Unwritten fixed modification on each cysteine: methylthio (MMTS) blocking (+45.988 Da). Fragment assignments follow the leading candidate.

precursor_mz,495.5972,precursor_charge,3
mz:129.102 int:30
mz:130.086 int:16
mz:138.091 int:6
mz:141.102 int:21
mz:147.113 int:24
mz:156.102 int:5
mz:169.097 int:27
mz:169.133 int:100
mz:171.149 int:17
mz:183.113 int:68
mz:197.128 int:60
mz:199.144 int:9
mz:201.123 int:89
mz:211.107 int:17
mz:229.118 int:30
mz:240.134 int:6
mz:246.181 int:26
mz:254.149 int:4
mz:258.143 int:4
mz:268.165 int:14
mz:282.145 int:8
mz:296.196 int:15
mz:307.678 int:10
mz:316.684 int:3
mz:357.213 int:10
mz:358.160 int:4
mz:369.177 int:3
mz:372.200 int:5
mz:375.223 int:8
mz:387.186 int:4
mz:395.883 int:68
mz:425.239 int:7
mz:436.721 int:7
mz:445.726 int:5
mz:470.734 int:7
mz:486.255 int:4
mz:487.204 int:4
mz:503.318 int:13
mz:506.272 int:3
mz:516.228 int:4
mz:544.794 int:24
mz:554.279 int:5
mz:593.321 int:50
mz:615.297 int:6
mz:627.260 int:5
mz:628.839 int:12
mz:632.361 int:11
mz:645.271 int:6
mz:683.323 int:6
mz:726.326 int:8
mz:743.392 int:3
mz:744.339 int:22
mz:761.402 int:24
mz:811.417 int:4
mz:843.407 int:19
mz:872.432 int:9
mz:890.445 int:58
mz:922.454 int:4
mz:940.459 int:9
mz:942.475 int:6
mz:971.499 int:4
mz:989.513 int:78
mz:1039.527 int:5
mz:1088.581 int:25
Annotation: {"y1": 147.11, "y2": 246.18, "y3": 375.22, "y4": 503.32, "y5": 632.36, "y5++": 316.68, "y6": 761.40, "y7": 890.45, "y7++": 445.73, "y8": 989.51, "y9": 1088.58, "y9++": 544.79, "y10++": 593.32, "y10+++": 395.88, "y11++": 628.84, "b2": 229.12, "y1-H2O": 129.10, "y1-NH3": 130.09, "y3-H2O": 357.21, "y5-H2O++": 307.68, "y6-H2O": 743.39, "y6-H2O++": 372.20, "y7-H2O": 872.43, "y7-H2O++": 436.72, "y8-H2O": 971.50, "y8-H2O++": 486.26, "b2-H2O": 211.11, "b3-H2O": 282.15, "a2": 201.12, "int. AP-CO": 141.10, "int. AP": 169.10, "int. PV-CO": 169.13, "int. VV-CO": 171.15, "int. PV": 197.13, "int. VV": 199.14, "int. EK-H2O": 240.13, "int. EK": 258.14, "int. VAP": 268.17, "int. PVV": 296.20, "int. VEE": 358.16, "int. EEK-H2O": 369.18, "int. EEK": 387.19, "int. PVVE": 425.24, "int. VEEE": 487.20, "int. EEEK": 516.23, "int. PVVEE": 554.28, "int. PVVEEE": 683.32}
Hits:
#1 EVAPVVEEEKEVK (almost certain)
Calculated monoisotopic mass: 1483.7770 Da
Matched intensity: 84%
Backbone bonds with an ion: 11 of 12
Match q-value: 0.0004
Organism: Marchantia polymorpha
Cleavage: one end was not made by the enzyme
Order not shown by the fragments: E1-V2

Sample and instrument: The sample was taken from Marchantia polymorpha. Digestion protease: trypsin. Mass spectrometer: Orbitrap Exploris 480. Fragmentation method: HCD.